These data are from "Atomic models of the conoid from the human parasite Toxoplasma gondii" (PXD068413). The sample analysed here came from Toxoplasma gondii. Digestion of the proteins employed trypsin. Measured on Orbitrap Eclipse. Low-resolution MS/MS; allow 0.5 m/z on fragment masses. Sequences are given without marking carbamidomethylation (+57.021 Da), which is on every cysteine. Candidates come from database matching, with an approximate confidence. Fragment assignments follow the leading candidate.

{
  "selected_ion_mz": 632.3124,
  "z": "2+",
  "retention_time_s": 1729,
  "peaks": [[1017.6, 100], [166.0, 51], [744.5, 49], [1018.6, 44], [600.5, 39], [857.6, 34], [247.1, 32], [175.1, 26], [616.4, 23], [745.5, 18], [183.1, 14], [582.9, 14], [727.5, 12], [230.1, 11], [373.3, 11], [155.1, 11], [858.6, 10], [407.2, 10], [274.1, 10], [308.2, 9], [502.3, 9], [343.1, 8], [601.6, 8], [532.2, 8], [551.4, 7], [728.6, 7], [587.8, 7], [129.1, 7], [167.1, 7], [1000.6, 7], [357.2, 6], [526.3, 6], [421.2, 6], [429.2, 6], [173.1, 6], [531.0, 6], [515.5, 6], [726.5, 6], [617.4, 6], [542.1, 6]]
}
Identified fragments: y8 = 1017.6; y6 = 744.5; y8 13C = 1018.6; y7 = 857.6; b2 = 247.1; y1 = 175.1; y5 = 616.4; y6 13C = 745.5; y9^2 = 582.9; y6-NH3 = 727.5; b2-NH3 = 230.1; y3 = 373.3; y7 13C = 858.6; b3 = 407.2; y2 = 274.1; y4 = 502.3; y6-NH3 13C = 728.6; y8-NH3 = 1000.6; y7^2 = 429.2; y6-H2O = 726.5; y5 13C = 617.4
Possible peptides:
* VM[Oxidation]CLQNEVVR - 99%
Modifications: oxidation on M2
Chemical formula: C51H90N16O17S2
Error: -0.7 ppm
Matched intensity: 67%
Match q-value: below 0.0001
Order not shown by the fragments: none